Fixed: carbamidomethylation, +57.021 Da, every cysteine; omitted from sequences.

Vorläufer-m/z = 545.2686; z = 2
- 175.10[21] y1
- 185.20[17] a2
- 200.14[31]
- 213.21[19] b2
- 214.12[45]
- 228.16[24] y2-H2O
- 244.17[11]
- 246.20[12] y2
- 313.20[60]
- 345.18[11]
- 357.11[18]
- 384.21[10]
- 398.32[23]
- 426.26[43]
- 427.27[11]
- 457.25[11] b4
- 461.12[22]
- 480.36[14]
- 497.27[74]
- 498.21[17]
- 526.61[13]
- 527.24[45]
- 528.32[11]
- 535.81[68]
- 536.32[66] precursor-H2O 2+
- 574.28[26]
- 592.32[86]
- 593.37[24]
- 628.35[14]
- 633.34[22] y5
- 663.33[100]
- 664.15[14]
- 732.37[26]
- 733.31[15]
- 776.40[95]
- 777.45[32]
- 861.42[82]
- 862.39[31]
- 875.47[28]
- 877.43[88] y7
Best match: VLDENCLAR
Probability: 0.90
PTMs: only the fixed ones; Elemental formula: C44H76N14O16S; Calculated mass: 1088.5284 Da; Precursor error: -5.3 ppm; Bonds covered: 4 of 8; Protein match: Nucleotide-diphospho-sugar transferase domain-containing protein (AB1Y20_019142, A0AB34JTU3); Protein positions: 398-406; Protein's organism: Prymnesium parvum; Neutral mass: 1088.523 Da

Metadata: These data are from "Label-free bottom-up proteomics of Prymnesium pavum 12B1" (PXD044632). Sampled organism(s): Prymnesium parvum. Experimental condition: strain: 12B1; material: lyophilized cell pellet; extract: tryptic peptides (urea/SDS lysate). Digested with trypsin. The instrument was Orbitrap Fusion, and the fragmentation method was CID. Fragment m/z values are accurate only to about 0.5.